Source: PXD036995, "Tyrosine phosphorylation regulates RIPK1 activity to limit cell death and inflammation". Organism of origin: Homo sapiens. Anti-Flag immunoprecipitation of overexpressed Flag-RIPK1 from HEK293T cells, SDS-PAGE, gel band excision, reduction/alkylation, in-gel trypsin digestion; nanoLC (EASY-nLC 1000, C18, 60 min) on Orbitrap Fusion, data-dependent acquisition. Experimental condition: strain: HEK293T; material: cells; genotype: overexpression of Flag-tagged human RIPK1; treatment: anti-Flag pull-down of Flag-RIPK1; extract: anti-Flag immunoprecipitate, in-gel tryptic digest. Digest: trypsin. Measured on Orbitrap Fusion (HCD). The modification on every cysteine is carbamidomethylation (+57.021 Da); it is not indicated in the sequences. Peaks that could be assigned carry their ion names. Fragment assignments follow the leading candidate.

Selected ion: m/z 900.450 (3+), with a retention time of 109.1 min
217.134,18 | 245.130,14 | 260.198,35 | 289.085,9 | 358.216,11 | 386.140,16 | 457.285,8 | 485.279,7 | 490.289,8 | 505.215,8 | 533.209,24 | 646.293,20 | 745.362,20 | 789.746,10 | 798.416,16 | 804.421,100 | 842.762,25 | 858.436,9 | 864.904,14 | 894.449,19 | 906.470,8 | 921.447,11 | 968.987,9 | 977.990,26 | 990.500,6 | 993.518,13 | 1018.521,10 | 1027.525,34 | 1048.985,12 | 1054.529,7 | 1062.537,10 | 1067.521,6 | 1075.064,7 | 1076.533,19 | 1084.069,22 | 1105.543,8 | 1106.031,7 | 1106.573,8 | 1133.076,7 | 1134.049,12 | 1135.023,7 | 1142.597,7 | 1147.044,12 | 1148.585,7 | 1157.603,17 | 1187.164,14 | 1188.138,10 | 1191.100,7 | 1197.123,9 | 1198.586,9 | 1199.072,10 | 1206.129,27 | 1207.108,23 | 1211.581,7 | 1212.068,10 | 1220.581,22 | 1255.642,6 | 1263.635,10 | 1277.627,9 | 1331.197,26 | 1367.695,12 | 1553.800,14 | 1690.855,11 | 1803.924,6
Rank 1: no reliable match